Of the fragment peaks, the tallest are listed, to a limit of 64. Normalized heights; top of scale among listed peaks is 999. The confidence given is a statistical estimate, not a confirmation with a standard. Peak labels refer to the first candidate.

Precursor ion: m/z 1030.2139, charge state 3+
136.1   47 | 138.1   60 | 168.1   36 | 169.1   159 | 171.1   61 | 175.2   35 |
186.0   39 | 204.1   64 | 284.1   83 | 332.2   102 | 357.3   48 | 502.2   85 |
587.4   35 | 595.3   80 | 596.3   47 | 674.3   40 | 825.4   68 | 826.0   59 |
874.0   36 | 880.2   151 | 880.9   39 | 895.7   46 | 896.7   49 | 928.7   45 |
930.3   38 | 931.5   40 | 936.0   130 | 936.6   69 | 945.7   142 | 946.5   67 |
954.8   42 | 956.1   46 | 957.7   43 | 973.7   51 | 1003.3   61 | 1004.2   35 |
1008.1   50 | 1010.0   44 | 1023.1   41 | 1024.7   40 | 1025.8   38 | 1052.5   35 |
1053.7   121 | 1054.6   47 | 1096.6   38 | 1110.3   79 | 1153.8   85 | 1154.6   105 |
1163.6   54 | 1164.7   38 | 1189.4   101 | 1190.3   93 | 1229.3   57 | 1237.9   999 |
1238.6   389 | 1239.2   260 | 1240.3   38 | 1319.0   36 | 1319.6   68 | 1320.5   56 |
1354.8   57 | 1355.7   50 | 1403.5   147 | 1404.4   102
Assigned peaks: 175.2 y1 +R, 595.3 y5, 945.7 y17++, 1053.7 y19++ +TD, 1153.8 y21++ +SL, 1189.4 y22++ +A, 1237.9 y23++ +P, 1354.8 y25++ +AY, 1403.5 y26++ +P, 936.0 y26+++, 171.1 b2 +VA, 284.1 b3 +L, 136.1 imm. Y
What it could be:
#1 VALPAYPASLTDVSLALSELRPNDSGIYR (secure)
Elemental formula: C138H222N36O44; Precursor mass error: -1.4 ppm; From protein: Brevican core protein (BCAN, Q96GW7); Residues: 108-136; Order taken from the database: V1-A2, A5-Y6, S9-L10, T11-D12, V13-D24, S25-Y28

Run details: Organism: Homo sapiens. Experimental condition: material: cerebrospinal fluid; clinical group: non-pregnant. Peptides were generated by digestion with trypsin. MS2 spectra: HCD, acquired on Orbitrap Fusion Lumos. Fragments were measured at unit resolution, so match them within 0.5 m/z.